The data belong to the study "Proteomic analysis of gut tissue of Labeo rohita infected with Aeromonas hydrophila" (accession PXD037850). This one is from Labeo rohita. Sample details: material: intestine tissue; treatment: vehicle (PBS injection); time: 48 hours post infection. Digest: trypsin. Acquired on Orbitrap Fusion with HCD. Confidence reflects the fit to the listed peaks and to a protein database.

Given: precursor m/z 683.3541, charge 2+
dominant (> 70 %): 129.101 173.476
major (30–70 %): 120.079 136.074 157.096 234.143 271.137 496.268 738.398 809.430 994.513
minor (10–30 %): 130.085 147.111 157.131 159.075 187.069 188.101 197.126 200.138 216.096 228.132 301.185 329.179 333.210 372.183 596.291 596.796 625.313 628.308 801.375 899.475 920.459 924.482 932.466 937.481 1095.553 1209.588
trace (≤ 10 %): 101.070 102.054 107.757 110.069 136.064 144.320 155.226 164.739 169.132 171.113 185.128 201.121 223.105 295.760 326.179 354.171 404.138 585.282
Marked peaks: 129.101 a1, 234.143 y2, 994.513 y9, 809.430 y7, 136.074 imm Y, 738.398 y6, 157.096 b1, 496.268 y4, 271.137 b2, 625.313 y5, 1095.553 y10, 333.210 y3, 147.111 y1, 159.075 TG internal, 1209.588 y11, 937.481 y8, 157.131 AL-CO internal, 372.183 b3, 596.796 y11-NH3^2, 216.096 NT internal, 130.085 y1-NH3, 920.459 y8-NH3, 596.291 y11-H2O^2, 188.101 NT-CO internal, 628.308 b6, 354.171 b3-H2O, 185.128 AL internal, 101.070 imm Q, 102.054 imm E
Peptide matches: {"[Carbamyl]-LNTGQALEYVSK": "probable"}
PTMs: carbamylation on the N-terminus; Calculated mass: 1364.6936 Da; Precursor error: +0.0 ppm; Bonds covered: 11 of 11; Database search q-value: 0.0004; Precursor neutral mass: 1364.694 Da